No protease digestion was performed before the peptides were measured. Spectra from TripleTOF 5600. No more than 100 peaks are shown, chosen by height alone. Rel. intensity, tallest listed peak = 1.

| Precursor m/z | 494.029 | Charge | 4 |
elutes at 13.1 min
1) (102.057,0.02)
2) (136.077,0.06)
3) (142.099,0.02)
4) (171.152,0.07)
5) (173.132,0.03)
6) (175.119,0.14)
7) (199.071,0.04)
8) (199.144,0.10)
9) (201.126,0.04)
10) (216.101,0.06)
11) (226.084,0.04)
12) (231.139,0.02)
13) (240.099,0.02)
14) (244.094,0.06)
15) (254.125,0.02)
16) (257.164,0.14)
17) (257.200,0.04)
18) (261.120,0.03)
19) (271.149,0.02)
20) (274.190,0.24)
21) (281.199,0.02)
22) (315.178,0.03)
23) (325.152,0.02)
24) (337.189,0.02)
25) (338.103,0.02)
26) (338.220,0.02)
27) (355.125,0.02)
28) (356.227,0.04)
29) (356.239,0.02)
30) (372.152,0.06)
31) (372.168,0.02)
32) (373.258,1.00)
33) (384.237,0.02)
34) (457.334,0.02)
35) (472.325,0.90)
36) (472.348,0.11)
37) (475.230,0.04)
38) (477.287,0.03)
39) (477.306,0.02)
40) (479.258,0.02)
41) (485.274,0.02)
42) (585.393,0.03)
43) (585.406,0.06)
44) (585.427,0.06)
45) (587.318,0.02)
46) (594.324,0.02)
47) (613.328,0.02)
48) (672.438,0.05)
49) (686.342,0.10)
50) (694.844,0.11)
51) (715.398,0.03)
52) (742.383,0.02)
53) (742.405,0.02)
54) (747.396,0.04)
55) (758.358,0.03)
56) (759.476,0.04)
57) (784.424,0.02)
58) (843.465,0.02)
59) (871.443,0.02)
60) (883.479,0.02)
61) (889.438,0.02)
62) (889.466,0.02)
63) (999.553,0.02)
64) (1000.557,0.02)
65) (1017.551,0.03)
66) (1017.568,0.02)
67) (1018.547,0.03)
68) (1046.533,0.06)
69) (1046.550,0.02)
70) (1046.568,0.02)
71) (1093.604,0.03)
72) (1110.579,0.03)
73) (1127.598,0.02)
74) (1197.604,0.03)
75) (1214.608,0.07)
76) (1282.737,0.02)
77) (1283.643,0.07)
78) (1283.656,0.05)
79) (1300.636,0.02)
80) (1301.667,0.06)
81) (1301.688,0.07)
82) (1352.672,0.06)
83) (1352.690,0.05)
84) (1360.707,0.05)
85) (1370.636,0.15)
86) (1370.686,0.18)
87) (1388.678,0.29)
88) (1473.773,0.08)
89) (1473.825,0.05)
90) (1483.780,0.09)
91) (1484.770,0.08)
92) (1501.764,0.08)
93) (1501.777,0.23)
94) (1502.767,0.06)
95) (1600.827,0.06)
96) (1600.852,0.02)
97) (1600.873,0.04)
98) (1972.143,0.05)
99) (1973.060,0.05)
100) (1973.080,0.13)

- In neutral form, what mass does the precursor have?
  That works out to 1972.087 Da: (m/z − 1.00728) × 4.

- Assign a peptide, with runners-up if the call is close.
  NEQKLNRYPASSLVVVR, secure

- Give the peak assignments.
    136.077 Y immonium
  175.119 y1+
  199.144 int(VV)
  216.101 a2+
  226.084 b2-H2O+
  244.094 b2+
  257.164 y2-NH3+
  271.149 int(NR)
  274.190 y2+
  355.125 b3-NH3+
  356.227 y3-NH3+
  372.152 b3+
  373.258 y3+
  384.237 int(LNR)
  472.325 y4+
  585.406 y5+
  613.328 b5+
  672.438 y6+
  686.342 b12-NH3++
  694.844 b12++
  742.383 b13-H2O++
  759.476 y7+
  883.479 b7+
  1018.547 a8+
  1046.533 b8+
  1197.604 b10-NH3+
  1214.608 b10+
  1283.643 b11-H2O+
  1301.667 b11+
  1360.707 a12+
  1370.686 b12-H2O+
  1388.678 b12+
  1473.773 a13+
  1473.825 y13+
  1483.780 b13-H2O+
  1501.777 b13+
  1600.852 b14+

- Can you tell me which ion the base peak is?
  m/z 373.258 represents y3+, namely the last 3 residues (VVR), charge 1+.

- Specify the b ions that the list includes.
  b2, b3, b5, b7, b8, b10, b11, b12, b13 and b14.

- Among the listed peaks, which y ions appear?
  y1, y2, y3, y4, y5, y6, y7 and y13.

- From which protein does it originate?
  Transmembrane protein 59 (TMEM59, Q9BXS4), residues 284 to 300.